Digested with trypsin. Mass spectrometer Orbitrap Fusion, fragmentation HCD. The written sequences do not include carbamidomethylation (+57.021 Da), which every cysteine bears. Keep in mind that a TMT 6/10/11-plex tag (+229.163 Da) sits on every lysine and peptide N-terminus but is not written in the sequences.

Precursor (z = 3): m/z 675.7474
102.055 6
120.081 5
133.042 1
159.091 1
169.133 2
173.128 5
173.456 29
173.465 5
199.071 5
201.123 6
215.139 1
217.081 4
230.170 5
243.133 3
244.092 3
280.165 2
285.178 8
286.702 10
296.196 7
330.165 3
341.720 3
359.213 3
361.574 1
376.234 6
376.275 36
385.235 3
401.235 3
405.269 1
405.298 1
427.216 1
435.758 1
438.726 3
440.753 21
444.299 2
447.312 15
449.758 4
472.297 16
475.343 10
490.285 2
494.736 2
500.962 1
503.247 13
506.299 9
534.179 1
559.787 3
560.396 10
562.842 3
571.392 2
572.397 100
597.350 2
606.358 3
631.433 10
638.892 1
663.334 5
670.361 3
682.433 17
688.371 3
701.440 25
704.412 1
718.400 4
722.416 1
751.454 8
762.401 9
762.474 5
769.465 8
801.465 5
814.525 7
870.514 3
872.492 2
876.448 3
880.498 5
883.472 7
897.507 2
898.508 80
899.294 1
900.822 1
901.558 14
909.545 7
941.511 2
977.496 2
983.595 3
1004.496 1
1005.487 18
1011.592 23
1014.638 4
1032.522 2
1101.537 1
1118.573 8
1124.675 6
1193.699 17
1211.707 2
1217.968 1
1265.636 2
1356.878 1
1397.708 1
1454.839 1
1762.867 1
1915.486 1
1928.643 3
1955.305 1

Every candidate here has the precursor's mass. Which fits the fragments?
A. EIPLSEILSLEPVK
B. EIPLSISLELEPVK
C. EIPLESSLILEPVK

The peptide is EIPLSEILSLEPVK (A).

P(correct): 99%
Matched peaks: 572.397 [y3]; 898.508 [b6]; 376.275 [y1]; 701.440 [y4]; 1011.592 [b7]; 682.433 [b4]; 1193.699 [b9-H2O]; 472.297 [b2]; 901.558 [y6]; 475.343 [y2]; 286.702 [y3(2+)]; 751.454 [b5-H2O]; 769.465 [b5]; 814.525 [y5]; 201.123 [int. LS]; 1124.675 [b8]; 102.055 [immonium E]; 230.170 [tag ion]; 199.071 [int. SE-H2O]; 173.128 [int. LS-CO]; 880.498 [b6-H2O]; 217.081 [int. SE]; 1014.638 [y7]; 870.514 [a6]; 243.133 [int. EI]; 359.213 [b1]; 330.165 [int. LSE]; 983.595 [a7]; 1211.707 [b9]; 444.299 [a2]; 427.216 [int. PLSE]; 215.139 [int. EI-CO]
Probably co-isolated: TSMNVNEIFMAIAK, charge 3, m/z 676.38; its peaks: 447.312 [y2]; 560.396 [y3]; 631.433 [y4]; 663.334 [b4]; 762.401 [b5]; 762.474 [y5]; 876.448 [b6]; 909.545 [y6]; 1005.487 [b7]; 1118.573 [b8]; 1265.636 [b9]